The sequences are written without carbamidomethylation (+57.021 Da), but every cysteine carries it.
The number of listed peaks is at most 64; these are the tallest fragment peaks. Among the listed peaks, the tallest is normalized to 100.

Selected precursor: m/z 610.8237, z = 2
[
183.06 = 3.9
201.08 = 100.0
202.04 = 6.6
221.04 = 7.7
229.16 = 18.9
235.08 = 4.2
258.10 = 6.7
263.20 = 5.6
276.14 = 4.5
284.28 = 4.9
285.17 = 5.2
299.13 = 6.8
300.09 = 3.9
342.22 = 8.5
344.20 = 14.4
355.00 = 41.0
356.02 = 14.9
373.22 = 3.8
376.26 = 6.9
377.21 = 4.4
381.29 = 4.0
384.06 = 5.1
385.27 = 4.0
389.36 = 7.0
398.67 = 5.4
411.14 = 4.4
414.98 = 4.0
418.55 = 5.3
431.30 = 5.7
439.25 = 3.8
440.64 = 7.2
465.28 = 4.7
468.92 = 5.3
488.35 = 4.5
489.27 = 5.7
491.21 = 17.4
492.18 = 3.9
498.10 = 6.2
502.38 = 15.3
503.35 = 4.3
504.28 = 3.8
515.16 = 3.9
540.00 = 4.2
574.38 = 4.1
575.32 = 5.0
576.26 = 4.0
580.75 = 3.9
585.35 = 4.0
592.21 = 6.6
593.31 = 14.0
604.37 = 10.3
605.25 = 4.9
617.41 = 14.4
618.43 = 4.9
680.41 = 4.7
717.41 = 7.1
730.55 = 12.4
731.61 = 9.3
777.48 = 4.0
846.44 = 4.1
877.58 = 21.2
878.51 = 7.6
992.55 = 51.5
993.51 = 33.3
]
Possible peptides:
1) DIDFLDLIEK 99%
Formula: C56H89N11O19 | Precursor mass error: -0.6 ppm | Explained intensity: 54% | Cleavages seen: 7 of 9 | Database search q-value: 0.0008 | Order not fixed by the main ion series: D1-I2, E9-K10
Fragment matches: a2+ 201.08 | y8+ 992.55 | y8+ iso1 993.51 | y7+ 877.58 | b2+ 229.16 | b4+ 491.21 | y4+ 502.38 | b3+ 344.20 | y5+ 617.41 | y6+ 730.55 | b5+ 604.37 | y7+ iso1 878.51 | y3+ 389.36 | b5+ iso1 605.25 | y5+ iso1 618.43 | y2+ 276.14 | y4+ iso1 503.35 | b4+ iso1 492.18

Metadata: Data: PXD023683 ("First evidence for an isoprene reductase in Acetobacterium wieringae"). The peptides come from proteins digested with trypsin. MS instrument: Orbitrap Fusion Lumos | fragmentation: HCD. Fragments were measured at unit resolution, so match them within 0.5 m/z.